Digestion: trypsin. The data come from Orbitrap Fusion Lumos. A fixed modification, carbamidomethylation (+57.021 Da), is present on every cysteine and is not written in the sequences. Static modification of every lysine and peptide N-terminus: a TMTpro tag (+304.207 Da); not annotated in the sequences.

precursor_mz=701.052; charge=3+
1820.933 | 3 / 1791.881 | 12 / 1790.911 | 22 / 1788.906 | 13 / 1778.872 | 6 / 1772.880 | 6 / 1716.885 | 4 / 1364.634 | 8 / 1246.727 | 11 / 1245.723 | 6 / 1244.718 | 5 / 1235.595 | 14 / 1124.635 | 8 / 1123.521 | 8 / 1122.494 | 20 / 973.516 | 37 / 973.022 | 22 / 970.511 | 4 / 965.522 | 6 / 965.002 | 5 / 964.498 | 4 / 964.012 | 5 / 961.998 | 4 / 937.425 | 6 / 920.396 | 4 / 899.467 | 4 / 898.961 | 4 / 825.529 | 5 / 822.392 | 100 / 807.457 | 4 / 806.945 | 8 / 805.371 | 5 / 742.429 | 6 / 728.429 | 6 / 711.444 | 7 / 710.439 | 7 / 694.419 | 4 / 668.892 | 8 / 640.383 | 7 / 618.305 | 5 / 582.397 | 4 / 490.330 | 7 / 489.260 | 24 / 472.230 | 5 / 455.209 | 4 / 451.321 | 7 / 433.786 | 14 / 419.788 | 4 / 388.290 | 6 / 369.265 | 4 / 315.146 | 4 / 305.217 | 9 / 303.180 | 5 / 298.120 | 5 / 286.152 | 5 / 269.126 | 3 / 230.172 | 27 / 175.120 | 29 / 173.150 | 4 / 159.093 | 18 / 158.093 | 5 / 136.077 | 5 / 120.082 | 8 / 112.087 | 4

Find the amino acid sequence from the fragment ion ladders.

The precursor at m/z 701.052 with charge 3+ has a neutral mass of 2100.134 Da.

y series from the C-terminal end, starting value H2O + H+ (19.018):
y1 175.120: +156.102 = R
y2 303.180: +128.060 = Q
y3 489.260: +186.080 = W
y4 618.305: +129.045 = E
y6 822.392: +204.087 = tentatively F + G, order unknown
y7 937.425: +115.033 = D
y9 1122.494: +185.069 = tentatively A + N, or G + Q, order unknown
y10 1235.595: +113.101 = L/I
y11 1364.634: +129.039 = E
Mass difference, last y ion to MH+: 736.51 = K(+304.21) with the terminal +304.21

So far the sequence reads KEL(185.069 Da)D(204.087 Da)EWQR, with masses in place of the unread parts. Any L could be I.

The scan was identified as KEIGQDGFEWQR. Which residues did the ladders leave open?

GQ weighs 185.080, for the gap of 185.069.
GF weighs 204.090, for the gap of 204.087.
Peptide mass: 2100.125 Da (calculated).

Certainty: secure
Explained peaks: 112.087: imm(R-NH3) | 120.082: imm(F) | 158.093: y1-NH3 | 159.093: imm(W) | 175.120: y1 | 286.152: y2-NH3 | 303.180: y2 | 305.217: cleaved tag | 315.146: int WQ | 369.265: b1(2+) | 433.786: b2(2+) | 472.230: y3-NH3 | 489.260: y3 | 490.330: b3(2+) | 618.305: y4 | 640.383: b6(2+) | 668.892: b7(2+) | 742.429: b8(2+) | 805.371: y6-NH3 | 806.945: b9(2+) | 822.392: y6 | 920.396: y7-NH3 | 937.425: y7 | 964.012: b11(2+) | 1122.494: y9 | 1235.595: y10 | 1364.634: y11